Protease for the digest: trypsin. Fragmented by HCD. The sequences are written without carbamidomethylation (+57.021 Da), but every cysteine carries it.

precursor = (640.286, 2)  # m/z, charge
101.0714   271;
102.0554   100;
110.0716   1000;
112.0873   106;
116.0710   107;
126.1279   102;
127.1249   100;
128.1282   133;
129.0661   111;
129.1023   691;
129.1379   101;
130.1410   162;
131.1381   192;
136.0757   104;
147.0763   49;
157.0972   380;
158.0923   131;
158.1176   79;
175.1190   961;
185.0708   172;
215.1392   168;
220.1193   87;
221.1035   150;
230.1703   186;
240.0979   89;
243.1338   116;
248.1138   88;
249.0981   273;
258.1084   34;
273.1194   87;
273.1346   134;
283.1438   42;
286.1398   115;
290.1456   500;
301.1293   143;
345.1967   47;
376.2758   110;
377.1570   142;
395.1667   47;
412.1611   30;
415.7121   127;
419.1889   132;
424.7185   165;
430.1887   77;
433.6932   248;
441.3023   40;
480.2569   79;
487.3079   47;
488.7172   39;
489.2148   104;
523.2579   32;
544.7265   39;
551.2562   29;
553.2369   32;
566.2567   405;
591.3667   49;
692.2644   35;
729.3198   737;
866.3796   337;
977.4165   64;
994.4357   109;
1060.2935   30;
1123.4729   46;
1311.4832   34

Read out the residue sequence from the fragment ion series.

A precursor at m/z 640.286 with charge 2+ means a neutral mass of 1278.557 Da.

y series from the C-terminal end, starting value H2O + H+ (19.018):
y1 175.1190: +156.1012 = R
y2 290.1456: +115.0266 = D
y3 419.1889: +129.0433 = E
y4 566.2567: +147.0678 = F
y5 729.3198: +163.0631 = Y
y6 866.3796: +137.0598 = H
y7 994.4357: +128.0561 = Q
y8 1123.4729: +129.0372 = E
Step from the final y ion to the whole peptide (MH+): 156.09 = a mass that would fit R, or G + V

b-ion ladder, read starting at the N-terminus, from a single proton (1.007):
b(n) 157.0972: +156.0899 = a mass that would fit R, or G + V
b(n) 286.1398: +129.0426 = E
b(n) 551.2562: +265.1164 = a mass that would fit H + Q

That gives [156.0899]EQHYFEDR; these steps do not settle the rest.

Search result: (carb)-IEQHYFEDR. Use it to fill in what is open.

156.0899 Da is (carb)-I, whose residues add up to 156.090.
The whole peptide comes to 1278.563 Da, against 1278.557 measured.

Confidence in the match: 0.99
Labelled peaks:
* 110.0716 = Imm-H
* 175.1190 = y1
* 729.3198 = y5
* 129.1023 = a1
* 290.1456 = y2
* 566.2567 = y4
* 157.0972 = b1
* 866.3796 = y6
* 101.0714 = Imm-Q
* 433.6932 = y6^2+
* 301.1293 = int. HY
* 377.1570 = int. EQH-18
* 273.1346 = int. HY-28
* 419.1889 = y3
* 158.0923 = y1-17
* 286.1398 = b2
* 994.4357 = y7
* 112.0873 = Imm-R-17
* 136.0757 = Imm-Y
* 102.0554 = Imm-E
* 240.0979 = int. EQ-18
* 273.1194 = y2-17
* 977.4165 = y7-17
* 395.1667 = int. EQH
* 1123.4729 = y8
* 488.7172 = y7-18^2+
* 258.1084 = int. EQ
* 553.2369 = b8^2+
* 551.2562 = b4